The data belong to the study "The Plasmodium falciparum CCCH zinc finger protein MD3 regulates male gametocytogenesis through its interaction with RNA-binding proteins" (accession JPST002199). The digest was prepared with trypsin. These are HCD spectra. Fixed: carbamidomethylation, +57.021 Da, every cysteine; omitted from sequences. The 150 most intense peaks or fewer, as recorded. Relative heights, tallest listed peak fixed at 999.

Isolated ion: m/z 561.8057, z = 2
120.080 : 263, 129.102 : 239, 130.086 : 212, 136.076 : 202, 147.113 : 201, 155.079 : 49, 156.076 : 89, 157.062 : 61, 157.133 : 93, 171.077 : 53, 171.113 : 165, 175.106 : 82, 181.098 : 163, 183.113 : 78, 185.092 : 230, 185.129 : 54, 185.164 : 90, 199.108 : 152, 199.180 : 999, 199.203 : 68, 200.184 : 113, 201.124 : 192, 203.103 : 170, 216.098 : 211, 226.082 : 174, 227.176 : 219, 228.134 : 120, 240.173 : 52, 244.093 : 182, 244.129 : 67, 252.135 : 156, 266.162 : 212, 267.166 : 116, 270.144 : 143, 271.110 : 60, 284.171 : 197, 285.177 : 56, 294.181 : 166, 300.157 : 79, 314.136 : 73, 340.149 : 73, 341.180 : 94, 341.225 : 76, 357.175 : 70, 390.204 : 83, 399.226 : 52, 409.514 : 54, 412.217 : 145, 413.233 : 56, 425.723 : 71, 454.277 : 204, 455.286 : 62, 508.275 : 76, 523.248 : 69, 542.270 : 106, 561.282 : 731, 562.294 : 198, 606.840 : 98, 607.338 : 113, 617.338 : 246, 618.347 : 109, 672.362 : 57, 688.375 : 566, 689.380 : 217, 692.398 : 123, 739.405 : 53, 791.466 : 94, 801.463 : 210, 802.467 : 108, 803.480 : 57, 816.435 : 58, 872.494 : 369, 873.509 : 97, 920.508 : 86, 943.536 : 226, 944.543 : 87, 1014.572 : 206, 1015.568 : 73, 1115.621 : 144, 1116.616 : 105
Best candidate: TTEVAIVDFK
Conf.: 0.99
Formula: C51H83N11O17
Precursor mass error: +0.0 ppm
Share of listed intensity explained: 17%
Bonds covered: 6 of 9
Annotated peaks:
120.080  Imm-F
129.102  y1-H2O
130.086  y1-NH3
147.113  y1
175.106  a2
185.092  b2-H2O
203.103  b2
294.181  y2
314.136  b3-H2O
508.275  y4
692.398  y6
791.466  y7
920.508  y8